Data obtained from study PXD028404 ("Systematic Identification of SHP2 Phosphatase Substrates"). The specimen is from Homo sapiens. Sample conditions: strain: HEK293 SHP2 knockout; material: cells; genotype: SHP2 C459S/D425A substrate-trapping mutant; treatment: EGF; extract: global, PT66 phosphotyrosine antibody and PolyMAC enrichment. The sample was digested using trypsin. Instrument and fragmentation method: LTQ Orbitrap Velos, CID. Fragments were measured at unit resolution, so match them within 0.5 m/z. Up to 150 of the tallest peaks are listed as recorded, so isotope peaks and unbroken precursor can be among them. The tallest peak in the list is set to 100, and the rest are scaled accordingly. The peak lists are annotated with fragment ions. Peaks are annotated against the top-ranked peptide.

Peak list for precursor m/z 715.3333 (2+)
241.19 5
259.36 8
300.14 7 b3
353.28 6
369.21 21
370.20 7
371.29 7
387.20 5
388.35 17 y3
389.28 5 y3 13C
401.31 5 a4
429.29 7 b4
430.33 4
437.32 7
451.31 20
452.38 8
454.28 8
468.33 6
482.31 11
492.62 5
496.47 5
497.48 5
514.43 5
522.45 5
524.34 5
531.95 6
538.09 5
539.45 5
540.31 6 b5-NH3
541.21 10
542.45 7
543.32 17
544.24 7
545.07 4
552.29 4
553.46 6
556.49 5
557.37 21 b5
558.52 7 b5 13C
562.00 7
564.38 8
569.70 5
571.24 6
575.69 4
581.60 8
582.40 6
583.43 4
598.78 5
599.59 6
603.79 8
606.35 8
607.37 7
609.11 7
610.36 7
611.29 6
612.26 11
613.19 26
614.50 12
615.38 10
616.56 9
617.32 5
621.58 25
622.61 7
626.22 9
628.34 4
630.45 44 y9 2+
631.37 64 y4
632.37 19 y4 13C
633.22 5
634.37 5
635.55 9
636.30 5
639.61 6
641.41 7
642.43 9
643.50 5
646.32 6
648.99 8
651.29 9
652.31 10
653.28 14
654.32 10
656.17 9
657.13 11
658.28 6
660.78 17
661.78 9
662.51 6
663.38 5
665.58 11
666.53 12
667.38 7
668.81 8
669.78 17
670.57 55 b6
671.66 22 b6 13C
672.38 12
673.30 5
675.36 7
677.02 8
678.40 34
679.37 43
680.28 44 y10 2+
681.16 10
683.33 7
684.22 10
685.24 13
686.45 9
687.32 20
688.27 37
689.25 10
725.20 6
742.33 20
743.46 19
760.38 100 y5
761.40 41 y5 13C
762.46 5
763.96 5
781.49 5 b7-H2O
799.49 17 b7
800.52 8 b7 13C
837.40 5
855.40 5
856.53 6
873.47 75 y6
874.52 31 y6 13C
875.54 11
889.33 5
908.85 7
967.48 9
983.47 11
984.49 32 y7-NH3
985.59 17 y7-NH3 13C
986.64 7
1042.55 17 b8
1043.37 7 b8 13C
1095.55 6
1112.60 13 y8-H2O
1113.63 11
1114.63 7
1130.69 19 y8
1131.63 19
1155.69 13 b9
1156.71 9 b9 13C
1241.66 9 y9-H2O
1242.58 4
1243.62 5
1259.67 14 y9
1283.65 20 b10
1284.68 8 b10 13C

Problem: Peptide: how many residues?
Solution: The peptide is 11 residues long.

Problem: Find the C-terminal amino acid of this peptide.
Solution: Lysine, i.e. K.

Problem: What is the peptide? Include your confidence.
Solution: {"AVEEQIEY[+79.9663]LQK": 0.99}

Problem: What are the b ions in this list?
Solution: b3, b4, b5, b6, b7, b8, b9 and b10.

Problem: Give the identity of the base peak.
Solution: The signal at m/z 760.38 corresponds to y5, namely the last 5 residues (EYLQK), charge 1+.

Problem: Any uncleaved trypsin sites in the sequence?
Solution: None were missed.